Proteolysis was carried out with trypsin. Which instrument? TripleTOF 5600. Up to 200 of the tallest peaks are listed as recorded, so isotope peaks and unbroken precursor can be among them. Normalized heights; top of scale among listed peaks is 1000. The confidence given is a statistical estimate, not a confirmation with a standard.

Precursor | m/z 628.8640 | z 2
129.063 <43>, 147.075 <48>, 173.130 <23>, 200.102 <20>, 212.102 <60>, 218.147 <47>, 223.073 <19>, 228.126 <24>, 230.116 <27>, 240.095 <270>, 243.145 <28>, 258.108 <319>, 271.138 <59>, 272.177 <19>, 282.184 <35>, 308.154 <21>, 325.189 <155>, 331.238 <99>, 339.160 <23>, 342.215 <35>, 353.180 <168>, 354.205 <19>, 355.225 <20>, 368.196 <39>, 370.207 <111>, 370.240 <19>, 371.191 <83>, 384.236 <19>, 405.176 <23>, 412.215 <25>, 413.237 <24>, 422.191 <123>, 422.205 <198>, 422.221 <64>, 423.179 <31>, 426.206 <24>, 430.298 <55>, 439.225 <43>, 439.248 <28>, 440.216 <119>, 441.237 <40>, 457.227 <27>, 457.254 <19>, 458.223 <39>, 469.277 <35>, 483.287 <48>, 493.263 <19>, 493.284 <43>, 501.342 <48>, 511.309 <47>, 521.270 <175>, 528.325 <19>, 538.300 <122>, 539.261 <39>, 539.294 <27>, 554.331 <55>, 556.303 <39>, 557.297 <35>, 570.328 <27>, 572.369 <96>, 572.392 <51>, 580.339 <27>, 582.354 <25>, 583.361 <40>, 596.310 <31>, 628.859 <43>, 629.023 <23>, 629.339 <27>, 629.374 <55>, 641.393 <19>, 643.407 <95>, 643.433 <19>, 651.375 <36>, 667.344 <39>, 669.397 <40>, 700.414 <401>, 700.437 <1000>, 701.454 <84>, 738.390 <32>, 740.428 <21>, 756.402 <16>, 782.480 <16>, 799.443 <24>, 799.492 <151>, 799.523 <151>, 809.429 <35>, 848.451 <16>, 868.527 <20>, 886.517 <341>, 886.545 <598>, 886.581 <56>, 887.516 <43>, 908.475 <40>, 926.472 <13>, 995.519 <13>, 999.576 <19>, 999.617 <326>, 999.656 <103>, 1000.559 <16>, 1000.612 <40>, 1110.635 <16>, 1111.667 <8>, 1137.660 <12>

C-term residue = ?
Residue: lysine (K).

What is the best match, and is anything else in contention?
EQISVGAAAVIAK, probability 99%

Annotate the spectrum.
internal-GAA 200.102
y2 218.147
a2 230.116
b2-H2O 240.095
b2 258.108
internal-GAAA 271.138
y3 331.238
y8-NH3++ 342.215
b3-H2O 353.180
b3 371.191
y4 430.298
b4-H2O 440.216
b4 458.223
y5 501.342
b5 557.297
y6 572.369
b6-H2O 596.310
parent++ 628.859
y7 643.407
b7-H2O 667.344
y8 700.437
b8-H2O 738.390
b8 756.402
y9-NH3 782.480
y9 799.492
b9-H2O 809.429
y10-H2O 868.527
y10 886.545
b10-H2O 908.475
y11 999.617
y11 iso1 1000.612
b12 1110.635